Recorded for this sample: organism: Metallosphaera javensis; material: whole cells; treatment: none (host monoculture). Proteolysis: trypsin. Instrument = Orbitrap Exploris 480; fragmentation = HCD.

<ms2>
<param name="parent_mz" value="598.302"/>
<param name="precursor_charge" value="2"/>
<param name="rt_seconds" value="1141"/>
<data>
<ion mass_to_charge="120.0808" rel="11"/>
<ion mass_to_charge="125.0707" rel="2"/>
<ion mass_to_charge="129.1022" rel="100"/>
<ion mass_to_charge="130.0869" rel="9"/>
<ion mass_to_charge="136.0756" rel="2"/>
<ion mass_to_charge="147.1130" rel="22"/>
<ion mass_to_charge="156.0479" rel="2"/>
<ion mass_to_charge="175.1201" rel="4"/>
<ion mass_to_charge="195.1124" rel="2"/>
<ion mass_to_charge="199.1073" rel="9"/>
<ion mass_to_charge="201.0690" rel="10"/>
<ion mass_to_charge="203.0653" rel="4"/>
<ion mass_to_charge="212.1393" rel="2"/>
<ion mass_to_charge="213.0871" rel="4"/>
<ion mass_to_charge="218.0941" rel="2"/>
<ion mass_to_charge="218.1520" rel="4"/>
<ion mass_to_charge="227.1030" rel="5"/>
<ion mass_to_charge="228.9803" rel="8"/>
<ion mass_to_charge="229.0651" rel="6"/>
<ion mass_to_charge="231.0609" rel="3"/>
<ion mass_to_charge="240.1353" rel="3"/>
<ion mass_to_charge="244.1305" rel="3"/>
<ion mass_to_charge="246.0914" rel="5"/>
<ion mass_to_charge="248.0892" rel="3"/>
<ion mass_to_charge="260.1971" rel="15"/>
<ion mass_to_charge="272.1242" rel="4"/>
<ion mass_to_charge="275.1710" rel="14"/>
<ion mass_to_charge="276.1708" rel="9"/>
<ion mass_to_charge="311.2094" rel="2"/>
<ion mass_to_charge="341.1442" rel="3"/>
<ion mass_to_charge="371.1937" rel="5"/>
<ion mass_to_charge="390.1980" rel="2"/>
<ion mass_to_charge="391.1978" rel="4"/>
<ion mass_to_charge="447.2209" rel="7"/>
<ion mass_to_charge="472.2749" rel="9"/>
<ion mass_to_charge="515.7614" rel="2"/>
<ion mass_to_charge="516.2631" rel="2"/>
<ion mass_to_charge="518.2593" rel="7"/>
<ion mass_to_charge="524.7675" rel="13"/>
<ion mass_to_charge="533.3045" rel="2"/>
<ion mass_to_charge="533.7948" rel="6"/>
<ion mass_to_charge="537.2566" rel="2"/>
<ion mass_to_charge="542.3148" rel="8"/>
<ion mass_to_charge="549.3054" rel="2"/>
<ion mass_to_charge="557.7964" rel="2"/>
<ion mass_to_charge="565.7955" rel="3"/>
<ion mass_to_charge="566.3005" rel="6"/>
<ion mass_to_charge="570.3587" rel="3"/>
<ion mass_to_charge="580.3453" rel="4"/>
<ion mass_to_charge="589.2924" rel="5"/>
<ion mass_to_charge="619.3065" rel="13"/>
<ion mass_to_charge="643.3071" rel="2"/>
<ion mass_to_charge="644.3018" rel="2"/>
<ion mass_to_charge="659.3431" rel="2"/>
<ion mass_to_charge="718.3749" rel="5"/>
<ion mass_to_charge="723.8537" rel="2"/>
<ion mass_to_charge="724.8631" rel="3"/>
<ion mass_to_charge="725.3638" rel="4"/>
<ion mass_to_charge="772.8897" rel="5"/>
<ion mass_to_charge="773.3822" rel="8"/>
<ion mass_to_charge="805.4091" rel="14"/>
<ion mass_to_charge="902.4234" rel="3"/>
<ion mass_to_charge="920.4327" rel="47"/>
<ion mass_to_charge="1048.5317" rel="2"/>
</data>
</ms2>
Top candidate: FKDSVTAGDGAK (secure, 99%)
Chemical formula: C51H82N14O19; Backbone bonds with an ion: 11 of 11; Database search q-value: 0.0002; Stretches of unproven order: none
Explained peaks: 129.10 [y1-H2O], 920.43 [y10], 147.11 [y1], 275.17 [y3], 805.41 [y9], 619.31 [y7], 524.77 [y11++], 120.08 [imm F], 130.09 [y1-NH3], 276.17 [b2], 447.22 [y5], 518.26 [y6], 718.37 [y8], 589.29 [p-H2O++], 391.20 [b3], 218.15 [y2], 203.07 [DS internal], 902.42 [y10-H2O], 244.13 [KD internal], 390.20 [y4], 1048.53 [y11], 515.76 [y11-H2O++]